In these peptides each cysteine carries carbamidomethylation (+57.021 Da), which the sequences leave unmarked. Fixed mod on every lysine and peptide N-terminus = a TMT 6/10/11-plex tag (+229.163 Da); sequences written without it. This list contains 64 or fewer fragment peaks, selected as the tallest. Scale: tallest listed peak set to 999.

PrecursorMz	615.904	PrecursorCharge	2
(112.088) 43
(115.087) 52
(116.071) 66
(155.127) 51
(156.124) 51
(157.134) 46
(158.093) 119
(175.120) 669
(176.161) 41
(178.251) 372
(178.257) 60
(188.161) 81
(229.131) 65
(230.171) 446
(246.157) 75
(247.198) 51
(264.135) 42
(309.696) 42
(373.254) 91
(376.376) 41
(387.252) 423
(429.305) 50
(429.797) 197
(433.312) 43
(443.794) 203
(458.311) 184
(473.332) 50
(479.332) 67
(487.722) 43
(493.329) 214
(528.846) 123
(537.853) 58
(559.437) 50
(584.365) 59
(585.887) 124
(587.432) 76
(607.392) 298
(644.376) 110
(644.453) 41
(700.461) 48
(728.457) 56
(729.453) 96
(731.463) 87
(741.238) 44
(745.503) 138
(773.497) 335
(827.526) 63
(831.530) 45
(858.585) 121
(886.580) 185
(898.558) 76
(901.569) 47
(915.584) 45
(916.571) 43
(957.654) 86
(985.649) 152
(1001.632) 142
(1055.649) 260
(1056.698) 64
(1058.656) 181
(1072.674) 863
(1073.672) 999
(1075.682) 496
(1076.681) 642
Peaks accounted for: 175.120 -> y1; 230.171 -> whole tag; 773.497 -> b3; 607.392 -> p-NH3++; 493.329 -> b5++; 443.794 -> b4++; 886.580 -> b4; 458.311 -> y4; 985.649 -> b5; 745.503 -> a3; 528.846 -> b6++; 858.585 -> a4; 158.093 -> y1-NH3; 644.376 -> y6; 957.654 -> a5; 587.432 -> b1; 246.157 -> y2; 229.131 -> y2-NH3; 559.437 -> a1; 112.088 -> Imm-R-NH3; 644.453 -> b2
Rank 1: KGEIVAR
P(correct): 99%
Mods: only the fixed ones; Formula: C49[13C]8H101N13[15N]2O14; Theoretical neutral mass: 1229.7862 Da; Backbone bonds with an ion: 6 of 6; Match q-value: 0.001; Residues the ladder does not order: none

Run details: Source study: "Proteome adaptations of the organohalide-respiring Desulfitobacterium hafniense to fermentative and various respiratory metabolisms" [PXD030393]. Organism: Desulfitobacterium hafniense DCB-2. The sample was digested using trypsin. How were the spectra acquired? On Orbitrap Fusion Lumos, using HCD.